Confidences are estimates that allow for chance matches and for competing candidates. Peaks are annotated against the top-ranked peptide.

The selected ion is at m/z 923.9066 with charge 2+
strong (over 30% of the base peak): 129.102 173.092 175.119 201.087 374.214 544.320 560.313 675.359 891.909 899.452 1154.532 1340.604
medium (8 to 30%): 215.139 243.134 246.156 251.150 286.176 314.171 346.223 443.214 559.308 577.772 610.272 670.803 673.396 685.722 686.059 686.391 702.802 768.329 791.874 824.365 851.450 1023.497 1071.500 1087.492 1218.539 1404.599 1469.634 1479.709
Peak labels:
y1+ +R	175.12
y2+ +A	246.16
y3+ +Q	374.21
y5+ +GL	544.32
y6+ +M	675.36
y8+ +SH	899.45
y10+ +GD	1071.50
y11+ +M[Oxidation]	1218.54
y13+ +GE	1404.60
y13++	702.80
b2+ +AE	201.09
b3+ +I	314.17
b4+ +E	443.21
y11-CH4SO+	1154.53
y13-CH4SO+	1340.60
y13-CH4SO++	670.80
y14-CH4SO+	1469.63
a2+	173.09
a3+	286.18
precursor-CH4SO++	891.91
int EI-CO	215.14
int EI	243.13
Likeliest peptide: AEIEGEM[Oxidation]GDSHMGLQAR (firm, 99%)
Molecular formula: C73H119N23O29S2; Error: +0.1 ppm; Matched intensity: 67%; Cleavages seen: 11 of 16; Protein match: Protein RecA (recA, B6ENH8); Position in protein: 152-168; Species: Aliivibrio salmonicida; Observed mass: 1845.799 Da

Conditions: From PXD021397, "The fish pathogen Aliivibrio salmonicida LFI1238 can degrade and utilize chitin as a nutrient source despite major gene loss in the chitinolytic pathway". Biological source: Aliivibrio salmonicida LFI1238. Sample conditions: strain: LFI1238; medium: minimal medium with 1% beta-chitin as sole carbon source; time: mid-exponential phase. The protease here was trypsin. Setup: Q Exactive, HCD.